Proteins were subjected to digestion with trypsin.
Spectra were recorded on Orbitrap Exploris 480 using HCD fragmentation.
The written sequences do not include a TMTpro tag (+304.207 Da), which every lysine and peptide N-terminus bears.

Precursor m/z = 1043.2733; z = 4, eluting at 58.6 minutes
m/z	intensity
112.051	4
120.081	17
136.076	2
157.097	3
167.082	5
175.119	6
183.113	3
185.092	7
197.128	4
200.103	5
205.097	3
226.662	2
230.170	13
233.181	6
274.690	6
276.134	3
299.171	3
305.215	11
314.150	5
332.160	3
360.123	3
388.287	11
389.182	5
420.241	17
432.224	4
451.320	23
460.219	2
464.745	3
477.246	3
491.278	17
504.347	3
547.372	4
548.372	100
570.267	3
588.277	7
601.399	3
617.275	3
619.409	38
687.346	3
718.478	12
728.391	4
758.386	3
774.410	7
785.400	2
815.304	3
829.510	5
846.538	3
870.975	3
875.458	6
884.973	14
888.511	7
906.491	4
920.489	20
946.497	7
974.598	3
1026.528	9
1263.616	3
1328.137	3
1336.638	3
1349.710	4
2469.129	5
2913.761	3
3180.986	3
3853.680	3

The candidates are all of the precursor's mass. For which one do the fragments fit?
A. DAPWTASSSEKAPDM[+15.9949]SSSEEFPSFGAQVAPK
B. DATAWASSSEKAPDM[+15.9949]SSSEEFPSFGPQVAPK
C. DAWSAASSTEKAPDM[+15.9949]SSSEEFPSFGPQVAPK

A fits best. The b and y ion matches total 16 for A, 9 for B and 8 for C.

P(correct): 99%
Fragment matches: 451.320: y1; 548.372: y2; 274.690: y2^2+; 619.409: y3; 718.478: y4; 846.538: y5; 974.598: y7; 420.241: b1; 491.278: b2; 774.410: b4; 875.458: b5; 946.497: b6; 1336.638: b10; 884.973: b11^2+; 920.489: b12^2+; 1026.528: b14^2+; 601.399: y3-18; 829.510: y5-17; 157.097: int PS-28; 167.082: int PS-18; 185.092: int PS; 200.103: int AQ; 205.097: int FG; 276.134: int FGA; 299.171: int AQV; 314.150: int FPS-18; 332.160: int FPS; 360.123: int PDM[+15.9949]; 389.182: int PSFG; 460.219: int PSFGA; 504.347: int KA; 588.277: int PSFGAQ; 120.081: Imm-F; 305.215: tag ion